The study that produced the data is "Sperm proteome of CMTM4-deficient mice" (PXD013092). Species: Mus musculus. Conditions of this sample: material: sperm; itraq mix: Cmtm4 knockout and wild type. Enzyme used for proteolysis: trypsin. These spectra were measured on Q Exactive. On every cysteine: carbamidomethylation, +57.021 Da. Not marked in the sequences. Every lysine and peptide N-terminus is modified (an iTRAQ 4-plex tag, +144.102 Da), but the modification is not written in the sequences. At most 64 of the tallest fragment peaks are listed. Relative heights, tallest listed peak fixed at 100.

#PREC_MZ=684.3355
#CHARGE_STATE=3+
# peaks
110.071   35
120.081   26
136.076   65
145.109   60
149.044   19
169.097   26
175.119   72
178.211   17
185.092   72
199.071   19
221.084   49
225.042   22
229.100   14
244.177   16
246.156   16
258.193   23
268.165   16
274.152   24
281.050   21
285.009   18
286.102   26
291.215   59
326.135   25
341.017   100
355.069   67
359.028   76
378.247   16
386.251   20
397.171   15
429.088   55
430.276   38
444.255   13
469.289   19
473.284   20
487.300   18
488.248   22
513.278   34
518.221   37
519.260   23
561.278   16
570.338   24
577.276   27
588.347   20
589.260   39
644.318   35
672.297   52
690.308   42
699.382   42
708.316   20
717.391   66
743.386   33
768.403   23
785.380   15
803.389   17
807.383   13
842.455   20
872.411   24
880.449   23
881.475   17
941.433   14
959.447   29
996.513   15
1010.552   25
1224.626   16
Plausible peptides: {"EEDATLSSPAVVMPTM(ox)GR": "tentative, 55%", "EEDATLSSPAVVM(ox)PTMGR": "tentative, 45%"}
Taxon: Mus musculus
Measured neutral mass: 2049.985 Da
Fragment ions (first sequence):
145.11,tag ion
175.12,y1
246.16,a1
268.17,internal PAV
274.15,b1
513.28,y5-CH4SO
518.22,b3
577.28,y5
589.26,b4
644.32,y6-CH4SO
672.30,b5-H2O
690.31,b5
708.32,y6
743.39,y7-CH4SO
785.38,b6-H2O
803.39,b6
807.38,y7
842.46,y8-CH4SO
872.41,b7-H2O
959.45,b8-H2O